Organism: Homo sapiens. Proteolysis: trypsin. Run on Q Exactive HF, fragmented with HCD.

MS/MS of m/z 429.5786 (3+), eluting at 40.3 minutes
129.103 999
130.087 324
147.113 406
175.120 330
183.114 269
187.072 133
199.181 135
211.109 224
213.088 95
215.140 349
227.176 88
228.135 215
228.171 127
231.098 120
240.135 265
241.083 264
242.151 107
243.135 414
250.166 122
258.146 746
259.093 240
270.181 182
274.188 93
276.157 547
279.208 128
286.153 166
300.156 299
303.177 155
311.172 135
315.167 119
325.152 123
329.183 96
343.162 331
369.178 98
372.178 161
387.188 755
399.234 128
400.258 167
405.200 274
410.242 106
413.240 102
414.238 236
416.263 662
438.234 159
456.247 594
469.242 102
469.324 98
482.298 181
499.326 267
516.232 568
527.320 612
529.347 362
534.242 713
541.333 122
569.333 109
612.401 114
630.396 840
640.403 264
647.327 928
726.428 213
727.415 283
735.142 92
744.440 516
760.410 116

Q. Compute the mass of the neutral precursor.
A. 1285.714 Da, the result of (m/z minus 1.00728) times 3.

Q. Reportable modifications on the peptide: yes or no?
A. None.

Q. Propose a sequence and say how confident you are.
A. VKGEILLEEEK
Probability: 0.99
Also possible: none in contention

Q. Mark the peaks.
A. 129.103 -> y1-H2O, 130.087 -> y1-NH3, 147.113 -> y1, 228.171 -> b2, 258.146 -> y2-H2O, 276.157 -> y2, 300.156 -> internal GEI, 315.167 -> internal KGE, 372.178 -> internal LEE, 387.188 -> y3-H2O, 405.200 -> y3, 413.240 -> internal GEIL, 414.238 -> b4, 499.326 -> a5, 516.232 -> y4-H2O, 527.320 -> b5, 534.242 -> y4, 640.403 -> b6, 647.327 -> y5, 760.410 -> y6
Likely co-fragmented peptide: LNTLLQR/2 at m/z 429.26, with 175.120 -> y1, 228.135 -> b2, 303.177 -> y2, 329.183 -> b3, 416.263 -> y3, 529.347 -> y4, 630.396 -> y5, 744.440 -> y6